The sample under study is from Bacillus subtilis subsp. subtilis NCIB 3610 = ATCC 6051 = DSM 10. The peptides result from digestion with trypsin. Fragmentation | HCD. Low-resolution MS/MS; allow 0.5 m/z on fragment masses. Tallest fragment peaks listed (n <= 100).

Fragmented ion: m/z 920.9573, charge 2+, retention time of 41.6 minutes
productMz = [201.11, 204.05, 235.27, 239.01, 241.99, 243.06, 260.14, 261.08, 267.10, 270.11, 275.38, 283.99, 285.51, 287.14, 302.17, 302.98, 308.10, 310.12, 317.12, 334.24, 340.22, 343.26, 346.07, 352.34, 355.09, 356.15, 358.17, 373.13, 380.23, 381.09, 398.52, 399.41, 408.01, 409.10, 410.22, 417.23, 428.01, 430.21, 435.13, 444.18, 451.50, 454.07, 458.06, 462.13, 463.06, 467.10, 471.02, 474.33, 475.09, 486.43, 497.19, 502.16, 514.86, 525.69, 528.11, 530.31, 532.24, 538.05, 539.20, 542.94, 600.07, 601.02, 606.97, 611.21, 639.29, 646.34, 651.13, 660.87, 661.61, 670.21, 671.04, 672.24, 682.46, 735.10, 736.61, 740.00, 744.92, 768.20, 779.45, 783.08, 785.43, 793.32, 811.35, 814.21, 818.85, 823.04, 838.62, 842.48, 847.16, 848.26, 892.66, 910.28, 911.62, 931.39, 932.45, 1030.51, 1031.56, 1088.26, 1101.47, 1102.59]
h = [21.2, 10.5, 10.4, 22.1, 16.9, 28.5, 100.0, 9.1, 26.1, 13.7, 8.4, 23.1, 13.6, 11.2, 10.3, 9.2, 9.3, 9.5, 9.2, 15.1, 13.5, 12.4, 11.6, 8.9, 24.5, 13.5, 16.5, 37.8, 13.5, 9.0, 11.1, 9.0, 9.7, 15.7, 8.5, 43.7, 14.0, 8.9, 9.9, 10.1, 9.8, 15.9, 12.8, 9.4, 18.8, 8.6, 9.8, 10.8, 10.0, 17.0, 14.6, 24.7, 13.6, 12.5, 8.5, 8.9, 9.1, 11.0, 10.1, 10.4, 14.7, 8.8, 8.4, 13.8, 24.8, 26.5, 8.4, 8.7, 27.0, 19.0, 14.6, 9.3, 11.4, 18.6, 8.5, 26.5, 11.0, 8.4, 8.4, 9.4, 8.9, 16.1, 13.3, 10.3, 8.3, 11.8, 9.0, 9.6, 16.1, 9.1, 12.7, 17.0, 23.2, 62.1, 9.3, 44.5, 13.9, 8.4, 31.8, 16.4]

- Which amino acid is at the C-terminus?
  That is arginine (R).

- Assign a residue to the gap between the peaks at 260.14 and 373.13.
  The residue mass of leucine or isoleucine (L/I) is 113.08, which matches the gap of 112.99.

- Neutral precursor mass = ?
  The neutral mass is 1839.900 Da, from (m/z − 1.00728) × 2.

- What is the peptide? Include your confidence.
  MQIEHTAVWVNDLER, probability 0.99

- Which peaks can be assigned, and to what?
  b2-H2O at 241.99 | b2-NH3 at 243.06 | b2 at 260.14 | b3-H2O at 355.09 | b3 at 373.13 | y3 at 417.23 | b4 at 502.16 | y4 at 532.24 | a5 at 611.21 | b5 at 639.29 | y5 at 646.34 | b7-H2O at 793.32 | b7 at 811.35 | y7 at 931.39 | y7+i at 932.45 | y8 at 1030.51 | y8+i at 1031.56 | y9 at 1101.47 | y9+i at 1102.59

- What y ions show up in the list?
  y3, y4, y5, y7, y8 and y9.

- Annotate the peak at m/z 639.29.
  m/z 639.29 corresponds to b5, i.e. the first 5 residues (MQIEH), charge 1+.

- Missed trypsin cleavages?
  No missed sites.

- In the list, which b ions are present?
  b2, b3, b4, b5 and b7.